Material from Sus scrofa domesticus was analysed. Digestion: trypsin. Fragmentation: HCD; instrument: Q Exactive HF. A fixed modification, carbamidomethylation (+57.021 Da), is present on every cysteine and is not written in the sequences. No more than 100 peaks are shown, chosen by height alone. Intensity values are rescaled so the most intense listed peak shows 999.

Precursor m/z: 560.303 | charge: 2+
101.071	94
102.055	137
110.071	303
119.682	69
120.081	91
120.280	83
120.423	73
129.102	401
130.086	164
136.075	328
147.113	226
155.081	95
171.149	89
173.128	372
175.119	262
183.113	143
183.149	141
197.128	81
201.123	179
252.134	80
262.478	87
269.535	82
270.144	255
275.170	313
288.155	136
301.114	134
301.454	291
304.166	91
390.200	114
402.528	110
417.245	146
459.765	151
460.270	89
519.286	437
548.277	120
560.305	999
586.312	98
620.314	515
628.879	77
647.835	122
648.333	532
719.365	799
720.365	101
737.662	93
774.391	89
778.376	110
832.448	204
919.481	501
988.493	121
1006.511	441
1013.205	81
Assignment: ISSLAEGSVTR
Match confidence: very strong, 99%
Elemental formula: C46H82N14O18 | Theoretical neutral mass: 1118.5932 Da | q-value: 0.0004 | Neutral mass: 1118.591 Da | Order taken from the database: G7-T10
Fragment annotation: 102.06 -> E immonium; 173.13 -> a2; 175.12 -> y1; 183.11 -> b2-18; 201.12 -> b2; 270.14 -> b3-18; 288.16 -> b3; 519.29 -> y5; 560.31 -> parent^2; 648.33 -> y6; 719.37 -> y7; 720.37 -> y7 isotope; 832.45 -> y8; 919.48 -> y9; 988.49 -> y10-18; 1006.51 -> y10